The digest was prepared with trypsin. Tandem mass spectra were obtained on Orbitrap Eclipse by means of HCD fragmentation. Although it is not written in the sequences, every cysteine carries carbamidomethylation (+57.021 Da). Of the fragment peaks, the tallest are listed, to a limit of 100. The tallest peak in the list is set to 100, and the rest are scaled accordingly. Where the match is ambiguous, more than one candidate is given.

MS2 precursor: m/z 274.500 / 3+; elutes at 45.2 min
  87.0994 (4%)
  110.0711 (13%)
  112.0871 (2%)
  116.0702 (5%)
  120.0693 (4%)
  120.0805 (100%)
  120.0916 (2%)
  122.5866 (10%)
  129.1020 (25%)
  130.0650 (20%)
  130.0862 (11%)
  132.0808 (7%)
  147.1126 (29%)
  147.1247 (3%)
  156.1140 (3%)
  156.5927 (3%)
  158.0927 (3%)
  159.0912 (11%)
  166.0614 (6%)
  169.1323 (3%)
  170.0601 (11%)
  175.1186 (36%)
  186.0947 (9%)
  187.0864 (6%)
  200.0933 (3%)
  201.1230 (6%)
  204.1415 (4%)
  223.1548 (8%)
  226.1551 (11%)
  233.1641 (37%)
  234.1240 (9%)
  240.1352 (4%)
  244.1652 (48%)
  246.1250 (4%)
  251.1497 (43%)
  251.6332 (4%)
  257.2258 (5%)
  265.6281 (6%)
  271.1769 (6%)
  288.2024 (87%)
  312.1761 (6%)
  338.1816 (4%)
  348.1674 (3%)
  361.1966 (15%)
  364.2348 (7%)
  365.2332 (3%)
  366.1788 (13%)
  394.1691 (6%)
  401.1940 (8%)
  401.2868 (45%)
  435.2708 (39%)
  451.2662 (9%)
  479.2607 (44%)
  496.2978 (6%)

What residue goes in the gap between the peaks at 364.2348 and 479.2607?
The distance between the peaks is 115.0259, which fits the residue mass of aspartate (D), 115.0269.

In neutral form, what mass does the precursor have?
820.478 Da, obtained as 3 × (m/z − 1.00728).

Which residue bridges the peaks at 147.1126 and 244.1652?
The gap comes to 97.0526. The residue that fits is proline (P), residue mass 97.0528.

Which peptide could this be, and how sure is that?
LHIDVPK (high)

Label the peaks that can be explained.
Imm-H 110.0711, y2 2+ 122.5866, y1-H2O 129.1020, y1-NH3 130.0862, y1 147.1126, a2 223.1548, y2-H2O 226.1551, b4 2+ 240.1352, y2 244.1652, b2 251.1497, b3 364.2348, internal HID 366.1788, a4 451.2662, b4 479.2607